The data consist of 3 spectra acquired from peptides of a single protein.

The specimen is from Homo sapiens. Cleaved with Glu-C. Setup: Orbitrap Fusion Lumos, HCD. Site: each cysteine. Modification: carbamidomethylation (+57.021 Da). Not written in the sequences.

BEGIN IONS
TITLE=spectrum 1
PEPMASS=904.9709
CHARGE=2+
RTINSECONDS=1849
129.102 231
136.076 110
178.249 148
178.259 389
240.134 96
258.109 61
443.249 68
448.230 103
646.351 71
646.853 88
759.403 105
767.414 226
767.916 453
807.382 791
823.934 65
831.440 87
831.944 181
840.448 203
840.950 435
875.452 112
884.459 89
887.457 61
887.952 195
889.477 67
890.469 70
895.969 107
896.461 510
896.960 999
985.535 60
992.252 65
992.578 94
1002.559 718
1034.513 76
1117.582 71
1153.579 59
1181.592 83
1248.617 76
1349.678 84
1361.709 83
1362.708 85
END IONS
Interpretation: YQRLMDIKSRLEQE
Reliability: secure
Ions assigned: 896.960 [parent-17(2+) iso1]; 807.382 [b6]; 1002.559 [y8]; 896.461 [parent-17(2+)]; 767.414 [b12(2+)]; 136.076 [imm. Y]; 895.969 [parent-18(2+)]; 759.403 [y12(2+)]; 448.230 [b3]; 646.853 [b10(2+) iso1]; 831.440 [b13(2+)]; 1362.708 [y11 iso1]; 1361.709 [y11]; 1248.617 [y10]; 1117.582 [y9]; 646.351 [b10(2+)]; 889.477 [y7]; 258.109 [y2-18]; 985.535 [y8-17]

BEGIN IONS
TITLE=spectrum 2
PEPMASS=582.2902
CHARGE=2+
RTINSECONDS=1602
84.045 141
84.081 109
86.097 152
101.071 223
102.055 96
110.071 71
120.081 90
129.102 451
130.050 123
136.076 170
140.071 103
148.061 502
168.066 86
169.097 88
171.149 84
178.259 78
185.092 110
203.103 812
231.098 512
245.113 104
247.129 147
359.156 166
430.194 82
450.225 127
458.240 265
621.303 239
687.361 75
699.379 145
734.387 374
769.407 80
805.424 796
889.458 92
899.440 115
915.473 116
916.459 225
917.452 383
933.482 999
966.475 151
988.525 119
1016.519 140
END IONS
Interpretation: TEQALRMSVE
Reliability: secure
Ions assigned: 933.482 [y8]; 203.103 [a2]; 805.424 [y7]; 231.098 [b2]; 148.061 [y1]; 917.452 [b8]; 734.387 [y6]; 458.240 [y8-18(2+)]; 621.303 [y5]; 916.459 [y8-17]; 101.071 [imm. Q]; 359.156 [b3]; 86.097 [imm. L/I]; 247.129 [y2]; 699.379 [b6]; 84.045 [imm. E-18]; 1016.519 [b9]; 450.225 [b8-18(2+)]; 130.050 [y1-18]; 988.525 [a9]; 915.473 [y8-18]; 899.440 [b8-18]; 102.055 [imm. E]; 889.458 [a8]; 430.194 [b4]

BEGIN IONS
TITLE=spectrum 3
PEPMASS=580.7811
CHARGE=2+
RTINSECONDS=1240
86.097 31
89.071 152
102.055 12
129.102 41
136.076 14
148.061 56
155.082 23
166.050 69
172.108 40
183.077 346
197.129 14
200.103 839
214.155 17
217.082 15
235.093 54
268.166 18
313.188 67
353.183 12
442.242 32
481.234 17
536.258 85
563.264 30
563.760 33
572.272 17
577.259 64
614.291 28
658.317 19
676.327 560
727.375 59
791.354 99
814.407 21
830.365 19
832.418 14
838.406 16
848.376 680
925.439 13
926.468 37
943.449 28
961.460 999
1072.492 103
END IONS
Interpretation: AQLGDVRADSE
Reliability: secure
Ions assigned: 961.460 [y9]; 200.103 [b2]; 848.376 [y8]; 676.327 [y6]; 183.077 [b2-17]; 1072.492 [y10-17]; 791.354 [y7]; 536.258 [y10-18(2+)]; 313.188 [b3]; 577.259 [y5]; 148.061 [y1]; 235.093 [y2]; 172.108 [a2]; 926.468 [b9]; 442.242 [internal DVRA]; 86.097 [imm. L/I]; 943.449 [y9-18]; 830.365 [y8-18]; 658.317 [y6-18]; 481.234 [y9(2+)]; 572.272 [parent-17(2+)]; 217.082 [y2-18]; 353.183 [b4-17]; 102.055 [imm. E]

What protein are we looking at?
Keratin, type I cytoskeletal 19 (KRT19, P08727).

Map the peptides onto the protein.
TEQALRMSVE (171-180), AQLGDVRADSE (347-357), YQRLMDIKSRLEQE (363-376).

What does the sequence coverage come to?
35 of the 400 residues, or 9%.